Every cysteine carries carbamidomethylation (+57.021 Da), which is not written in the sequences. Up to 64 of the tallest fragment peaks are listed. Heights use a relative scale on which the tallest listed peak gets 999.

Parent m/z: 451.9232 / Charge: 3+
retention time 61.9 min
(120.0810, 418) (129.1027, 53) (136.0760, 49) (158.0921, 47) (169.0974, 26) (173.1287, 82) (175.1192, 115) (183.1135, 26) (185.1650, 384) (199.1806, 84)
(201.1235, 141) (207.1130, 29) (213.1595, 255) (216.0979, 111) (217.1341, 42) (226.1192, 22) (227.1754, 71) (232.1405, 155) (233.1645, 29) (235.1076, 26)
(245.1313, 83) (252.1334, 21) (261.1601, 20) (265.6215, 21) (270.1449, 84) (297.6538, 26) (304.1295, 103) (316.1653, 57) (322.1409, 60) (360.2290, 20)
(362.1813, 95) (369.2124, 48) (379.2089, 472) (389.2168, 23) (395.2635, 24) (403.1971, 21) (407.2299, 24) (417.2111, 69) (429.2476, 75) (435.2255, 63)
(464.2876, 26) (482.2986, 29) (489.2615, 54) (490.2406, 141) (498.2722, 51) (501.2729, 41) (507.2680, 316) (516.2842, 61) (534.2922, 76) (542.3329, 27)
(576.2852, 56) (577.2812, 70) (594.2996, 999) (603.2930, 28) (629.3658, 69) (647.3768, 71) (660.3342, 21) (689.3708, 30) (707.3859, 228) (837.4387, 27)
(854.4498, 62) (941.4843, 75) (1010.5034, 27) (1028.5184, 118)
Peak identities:
- y1, 175.1192
- y2, 232.1405
- y3, 379.2089
- y4, 507.2680
- y5, 594.2996
- y5 2+, 297.6538
- y6, 707.3859
- y7, 854.4498
- y8, 941.4843
- y9, 1028.5184
- b2, 213.1595
- b6, 647.3768
- y1-NH3, 158.0921
- y3-NH3, 362.1813
- y4-NH3, 490.2406
- y5-H2O, 576.2852
- y6-H2O, 689.3708
- y9-H2O, 1010.5034
- b4-H2O, 395.2635
- b5-H2O, 482.2986
- b6-H2O, 629.3658
- a2, 185.1650
- internal LS-CO, 173.1287
- internal LS-H2O, 183.1135
- internal LL-CO, 199.1806
- internal LS, 201.1235
- internal SF-CO, 207.1130
- internal SQ, 216.0979
- internal LL, 227.1754
- internal FL-CO, 233.1645
- internal SF, 235.1076
- internal FL, 261.1601
- internal SSF-H2O, 304.1295
- internal SSF, 322.1409
- internal LSSF, 435.2255
- imm F, 120.0810
Possible sequences:
#1 VLLSSFLSQFGR (99%)
Modifications: none
Elemental formula: C63H100N16O17
Error: +1.9 ppm
Share of listed intensity explained: 81%
Bonds covered: 10 of 11
Protein: RNA 5'-monophosphate methyltransferase (BCDIN3D, Q7Z5W3)
Precursor neutral mass: 1352.748 Da
Order not shown by the fragments: V1-L2

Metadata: The sample analysed here came from Homo sapiens. Proteins were subjected to digestion with trypsin. Peptide fragmentation: HCD.